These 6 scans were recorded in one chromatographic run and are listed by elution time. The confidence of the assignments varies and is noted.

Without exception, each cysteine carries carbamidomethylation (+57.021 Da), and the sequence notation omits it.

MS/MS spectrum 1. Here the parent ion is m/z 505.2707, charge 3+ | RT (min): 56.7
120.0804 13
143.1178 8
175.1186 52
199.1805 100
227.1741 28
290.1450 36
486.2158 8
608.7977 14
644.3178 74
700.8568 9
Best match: LLAGLDEVRQEDR 90%
Chemical formula: C63H108N20O23
Fragment annotation:
199.18  a2
644.32  y11(2+)
175.12  y1
290.15  y2
227.17  b2
608.80  y10(2+)
700.86  y12(2+)

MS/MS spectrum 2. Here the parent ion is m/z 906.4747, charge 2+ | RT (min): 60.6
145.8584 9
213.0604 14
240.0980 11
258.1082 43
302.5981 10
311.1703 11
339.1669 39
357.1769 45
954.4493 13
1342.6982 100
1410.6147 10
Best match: EQVLPGEDKDAAAVLEK 60%
Fragment annotation:
1342.70  y13
357.18  b3
258.11  b2
339.17  b3-H2O
240.10  b2-H2O

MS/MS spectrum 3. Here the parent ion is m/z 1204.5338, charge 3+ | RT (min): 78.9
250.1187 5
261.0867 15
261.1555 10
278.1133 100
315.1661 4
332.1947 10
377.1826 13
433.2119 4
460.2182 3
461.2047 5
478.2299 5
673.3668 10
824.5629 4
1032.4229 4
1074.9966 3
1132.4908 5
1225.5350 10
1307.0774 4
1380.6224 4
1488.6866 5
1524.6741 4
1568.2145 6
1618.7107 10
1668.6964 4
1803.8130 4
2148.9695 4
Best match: YNVTSNSSFYSVDSEEGAWNTGREEEGGNLANK 60%
Fragment annotation:
278.11  b2
261.09  b2-NH3
377.18  b3
332.19  y3
673.37  y7
261.16  y2
250.12  a2
461.20  b4-NH3
478.23  b4
315.17  y3-NH3
460.22  b4-H2O

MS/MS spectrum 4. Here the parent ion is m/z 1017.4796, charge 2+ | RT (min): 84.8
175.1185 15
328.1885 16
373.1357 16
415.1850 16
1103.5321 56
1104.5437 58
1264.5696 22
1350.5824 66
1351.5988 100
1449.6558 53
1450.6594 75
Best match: AADDLVVSCPECGCILVR 90%
Chemical formula: C83H140N24O29S3
Fragment annotation:
1450.66  y12 iso1
1350.58  y11
1104.54  y9 iso1
1103.53  y9
1449.66  y12
373.14  b4
328.19  DLV internal
175.12  y1

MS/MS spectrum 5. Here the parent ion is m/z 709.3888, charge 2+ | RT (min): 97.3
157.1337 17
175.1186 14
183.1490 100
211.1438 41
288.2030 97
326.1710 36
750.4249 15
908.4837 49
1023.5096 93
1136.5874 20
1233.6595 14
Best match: LAPLDGTTFVDLR 99%
Chemical formula: C64H104N16O20
Fragment annotation:
183.15  PL-CO internal
288.20  y2
1023.51  y9
908.48  y8
211.14  PL internal
326.17  PLD internal
1136.59  y10
157.13  a2
750.42  y6
1233.66  y11
175.12  y1

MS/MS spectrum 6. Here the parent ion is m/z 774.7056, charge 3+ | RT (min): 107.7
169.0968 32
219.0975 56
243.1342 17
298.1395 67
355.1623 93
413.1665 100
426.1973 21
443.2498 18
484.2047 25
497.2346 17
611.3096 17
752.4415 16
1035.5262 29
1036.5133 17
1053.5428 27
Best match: LSLEPVLDDAPAADAAPAEDAAAE 60%
Fragment annotation:
413.17  PAED internal
355.16  DAPA internal
298.14  PAE internal
219.10  y2
1035.53  b10-H2O
1053.54  b10
484.20  PAEDA internal
426.20  PAADA internal
443.25  b4
497.23  PAADAA internal
752.44  b7

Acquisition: Source species: Microbacterium sp. Shotgun proteomics of the bacterium Microbacterium sp. Viu2A exposed to 10 µM uranyl nitrate versus an unexposed control. Cells were sampled 30 min, 4 h and 24 h after exposure, and proteins were identified against a database derived from the strain's complete genome. Experimental condition: strain: Viu2A. Protease: trypsin. The instrument was Q Exactive HF.